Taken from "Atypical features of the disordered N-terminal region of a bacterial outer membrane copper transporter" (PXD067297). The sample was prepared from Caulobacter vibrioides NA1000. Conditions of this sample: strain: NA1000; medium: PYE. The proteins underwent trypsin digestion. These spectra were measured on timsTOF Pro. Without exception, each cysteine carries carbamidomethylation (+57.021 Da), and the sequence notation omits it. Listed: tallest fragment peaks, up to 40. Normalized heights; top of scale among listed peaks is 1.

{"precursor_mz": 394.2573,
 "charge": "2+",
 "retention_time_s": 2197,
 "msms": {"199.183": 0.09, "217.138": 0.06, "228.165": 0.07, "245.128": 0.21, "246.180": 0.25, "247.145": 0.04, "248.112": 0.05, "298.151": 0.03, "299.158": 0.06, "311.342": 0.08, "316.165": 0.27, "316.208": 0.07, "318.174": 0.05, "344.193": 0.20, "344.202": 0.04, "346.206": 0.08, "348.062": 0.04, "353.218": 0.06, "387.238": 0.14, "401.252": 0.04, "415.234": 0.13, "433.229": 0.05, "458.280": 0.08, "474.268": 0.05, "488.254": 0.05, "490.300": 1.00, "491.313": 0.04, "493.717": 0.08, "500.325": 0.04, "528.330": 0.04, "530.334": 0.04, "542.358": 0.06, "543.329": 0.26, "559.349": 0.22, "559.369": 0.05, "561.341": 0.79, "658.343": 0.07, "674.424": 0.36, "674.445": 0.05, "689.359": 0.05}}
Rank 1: LLAPFVK - 0.95
Chemical formula: C40H66N8O8 | Precursor error: -0.4 ppm | Explained intensity: 58% | Cleavages seen: 4 of 6 | Protein: Anti-sigma factor, ChrR-family (chrR, A0A0H3C6C8) | Observed mass: 786.500 Da
Annotation:
246.180 y2
490.300 y4
561.341 y5
674.424 y6
199.183 a2
245.128 int PF
247.145 int FV
316.165 int APF
415.234 int APFV